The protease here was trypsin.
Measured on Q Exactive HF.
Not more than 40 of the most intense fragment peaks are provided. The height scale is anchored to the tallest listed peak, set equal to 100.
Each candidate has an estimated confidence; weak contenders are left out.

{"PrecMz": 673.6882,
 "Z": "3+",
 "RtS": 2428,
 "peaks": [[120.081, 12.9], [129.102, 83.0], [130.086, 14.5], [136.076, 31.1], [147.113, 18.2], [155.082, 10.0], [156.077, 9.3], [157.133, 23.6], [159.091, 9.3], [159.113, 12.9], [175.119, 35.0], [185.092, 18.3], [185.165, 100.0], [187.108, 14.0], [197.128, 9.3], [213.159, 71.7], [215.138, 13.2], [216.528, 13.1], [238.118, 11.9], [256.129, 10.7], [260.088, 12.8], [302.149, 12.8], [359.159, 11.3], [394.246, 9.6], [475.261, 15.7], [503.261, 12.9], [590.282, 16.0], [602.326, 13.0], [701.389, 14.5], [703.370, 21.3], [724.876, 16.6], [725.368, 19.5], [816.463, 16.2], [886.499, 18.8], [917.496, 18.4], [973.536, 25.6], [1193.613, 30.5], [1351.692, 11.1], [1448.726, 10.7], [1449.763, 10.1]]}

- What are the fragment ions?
  185.165: a2
213.159: b2
175.119: y1
136.076: imm. Y
1193.613: y11
973.536: y9
886.499: y8
185.092: internal-PS
724.876: y14++
701.389: y6
187.108: internal-VS
602.326: y5
159.113: internal-VS-CO
503.261: y4
260.088: internal-SGD
238.118: internal-PSA-H2O
1351.692: y13
1448.726: y14
256.129: internal-PSA

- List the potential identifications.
  IVVSGDPSAGYSGKVVEQAR
Estimated confidence: very strong, 99%

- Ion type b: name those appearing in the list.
  b2.

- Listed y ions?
  y1, y4, y5, y6, y8, y9, y11, y13 and y14.

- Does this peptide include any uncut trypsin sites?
  Yes, 1; the enzyme did not cut after K14.

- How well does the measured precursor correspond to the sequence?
  The calculated m/z equals 673.6884; accordingly, the error equals -0.2 ppm.